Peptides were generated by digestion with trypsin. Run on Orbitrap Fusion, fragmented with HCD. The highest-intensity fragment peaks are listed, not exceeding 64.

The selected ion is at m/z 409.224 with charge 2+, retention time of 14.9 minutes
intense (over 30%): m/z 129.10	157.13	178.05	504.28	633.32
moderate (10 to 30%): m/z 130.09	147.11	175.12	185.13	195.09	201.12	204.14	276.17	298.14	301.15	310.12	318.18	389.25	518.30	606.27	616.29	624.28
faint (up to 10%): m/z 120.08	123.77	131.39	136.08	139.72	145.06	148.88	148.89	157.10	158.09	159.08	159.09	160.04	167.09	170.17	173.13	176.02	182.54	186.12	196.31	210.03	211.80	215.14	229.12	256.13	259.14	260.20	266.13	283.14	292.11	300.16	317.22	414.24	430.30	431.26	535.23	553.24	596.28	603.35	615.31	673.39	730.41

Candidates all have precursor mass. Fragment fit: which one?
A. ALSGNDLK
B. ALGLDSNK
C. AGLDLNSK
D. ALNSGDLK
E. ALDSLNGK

Choose E, ALDSLNGK. The b and y ions that match come to 4 for A, 3 for B, 1 for C, 4 for D and 8 for E.

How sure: high
Interpreted peaks: 147.11 y1, 204.14 y2, 318.18 y3, 431.26 y4, 518.30 y5, 633.32 y6, 185.13 b2, 300.16 b3, 129.10 y1-H2O, 130.09 y1-NH3, 186.12 y2-H2O, 301.15 y3-NH3, 414.24 y4-NH3, 615.31 y6-H2O, 616.29 y6-NH3, 157.13 a2, 173.13 SL-CO internal, 201.12 SL internal, 229.12 LD internal